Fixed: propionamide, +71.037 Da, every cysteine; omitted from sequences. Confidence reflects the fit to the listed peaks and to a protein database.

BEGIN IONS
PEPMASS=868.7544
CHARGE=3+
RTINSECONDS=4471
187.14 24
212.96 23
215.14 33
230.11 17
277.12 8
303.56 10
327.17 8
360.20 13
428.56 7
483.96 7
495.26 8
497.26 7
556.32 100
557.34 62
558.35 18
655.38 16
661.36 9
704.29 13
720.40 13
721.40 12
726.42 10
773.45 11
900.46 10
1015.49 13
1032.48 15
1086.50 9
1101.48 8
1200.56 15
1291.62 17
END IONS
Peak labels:
mz,ion
360.20,y3
556.32,y5
655.38,y6
726.42,y7
900.46,y8
1015.49,y9
1291.62,y11
704.29,b6
1101.48,b10
1200.56,b11
230.11,internal TQ
277.12,internal FE
327.17,internal QPT
Best hit: VGW[Dioxidation]NSQPTQAVIFEDCAVPVANR (confidence 35%)
Neutral mass: 2603.241 Da

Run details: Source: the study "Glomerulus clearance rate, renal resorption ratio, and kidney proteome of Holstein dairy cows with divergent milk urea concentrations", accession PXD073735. The origin of the sample is Bos taurus. Proteolysis: trypsin. Data acquired on Q Exactive HF.